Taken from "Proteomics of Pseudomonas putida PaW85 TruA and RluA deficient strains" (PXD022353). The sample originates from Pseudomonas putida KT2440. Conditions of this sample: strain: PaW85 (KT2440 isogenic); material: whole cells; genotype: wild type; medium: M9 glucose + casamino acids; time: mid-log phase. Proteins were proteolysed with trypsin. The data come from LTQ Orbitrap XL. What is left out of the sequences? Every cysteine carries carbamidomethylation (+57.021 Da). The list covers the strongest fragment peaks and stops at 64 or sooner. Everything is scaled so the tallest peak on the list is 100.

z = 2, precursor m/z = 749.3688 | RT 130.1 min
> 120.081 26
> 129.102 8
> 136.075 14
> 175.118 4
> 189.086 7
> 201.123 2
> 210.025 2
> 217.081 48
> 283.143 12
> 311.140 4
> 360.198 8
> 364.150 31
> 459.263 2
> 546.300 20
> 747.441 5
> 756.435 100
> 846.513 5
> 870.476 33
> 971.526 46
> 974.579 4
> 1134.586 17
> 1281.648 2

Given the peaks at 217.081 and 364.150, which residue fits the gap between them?
Taking the difference yields 147.069, in agreement with phenylalanine (F), residue mass 147.068.

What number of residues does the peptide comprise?
Its length is 13 residues.

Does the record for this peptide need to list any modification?
Nope.

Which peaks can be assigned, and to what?
756.435 y7 | 217.081 b2 | 971.526 y9 | 870.476 y8 | 364.150 b3 | 120.081 immonium F | 546.300 y5 | 1134.586 y10 | 136.075 immonium Y | 283.143 FY-CO internal | 360.198 y3 | 189.086 a2 | 175.118 y1 | 311.140 FY internal | 201.123 IS internal | 1281.648 y11 | 459.263 y4

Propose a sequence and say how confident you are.
1. SEFYTNPISVNAR: high, 99%

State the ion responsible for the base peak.
The peak at m/z 756.435 belongs to y7, i.e. the last 7 residues (PISVNAR), charge 1+.

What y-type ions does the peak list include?
y1, y3, y4, y5, y7, y8, y9, y10 and y11.